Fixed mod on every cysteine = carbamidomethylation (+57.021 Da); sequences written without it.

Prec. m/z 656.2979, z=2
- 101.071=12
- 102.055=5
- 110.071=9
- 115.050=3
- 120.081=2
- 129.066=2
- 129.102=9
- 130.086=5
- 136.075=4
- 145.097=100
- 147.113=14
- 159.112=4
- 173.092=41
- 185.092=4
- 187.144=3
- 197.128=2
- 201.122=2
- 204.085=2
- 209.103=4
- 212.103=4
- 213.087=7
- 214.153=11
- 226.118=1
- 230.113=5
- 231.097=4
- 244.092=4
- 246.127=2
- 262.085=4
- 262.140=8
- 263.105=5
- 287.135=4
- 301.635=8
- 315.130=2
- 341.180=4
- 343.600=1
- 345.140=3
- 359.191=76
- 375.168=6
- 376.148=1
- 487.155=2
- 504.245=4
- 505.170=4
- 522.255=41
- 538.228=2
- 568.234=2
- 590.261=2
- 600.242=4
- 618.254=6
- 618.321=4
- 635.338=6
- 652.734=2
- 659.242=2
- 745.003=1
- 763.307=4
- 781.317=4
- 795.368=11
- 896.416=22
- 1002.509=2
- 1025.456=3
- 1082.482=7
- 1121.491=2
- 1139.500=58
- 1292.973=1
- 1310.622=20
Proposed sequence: TAGGETCIYPDK 95% / TAGGETCLYPDK 5%
Molecular formula: C55H86N14O21S
Theoretical neutral mass: 1310.5813 Da
Error: -0.0 ppm
Intensity explained: 81%
Cleavages seen: 10 of 11
Observed mass: 1310.581 Da
Order taken from the database: T1-A2
Interpreted peaks for the first candidate: int(AG-CO) = 101.071; imm E = 102.055; int(GG) = 115.050; int(AG) = 129.066; y1-H2O = 129.102; y1-NH3 = 130.086; imm Y = 136.075; a2 = 145.097; y1 = 147.113; b2 = 173.092; int(PD-CO) = 185.092; b3-H2O = 212.103; int(PD) = 213.087; b3 = 230.113; int(ET) = 231.097; int(GGE) = 244.092; int(TC) = 262.085; y2 = 262.140; b4 = 287.135; int(AGGE) = 315.130; y3-H2O = 341.180; int(GGET) = 345.140; y3 = 359.191; int(TCI) = 375.168; int(YPD) = 376.148; y4-H2O = 504.245; y4 = 522.255; int(TCIY) = 538.228; y5 = 635.338; b7-H2O = 659.242; y6 = 795.368; y7 = 896.416; y8 = 1025.456; y9 = 1082.482; y10-H2O = 1121.491; y10 = 1139.500

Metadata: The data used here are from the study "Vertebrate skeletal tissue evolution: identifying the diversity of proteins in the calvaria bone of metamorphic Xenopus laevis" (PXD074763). Taxonomy: Xenopus laevis. For digestion, trypsin was used. What were the spectra measured on? Q Exactive HF-X. Charge deconvolution was applied to those fragments whose charge was readable.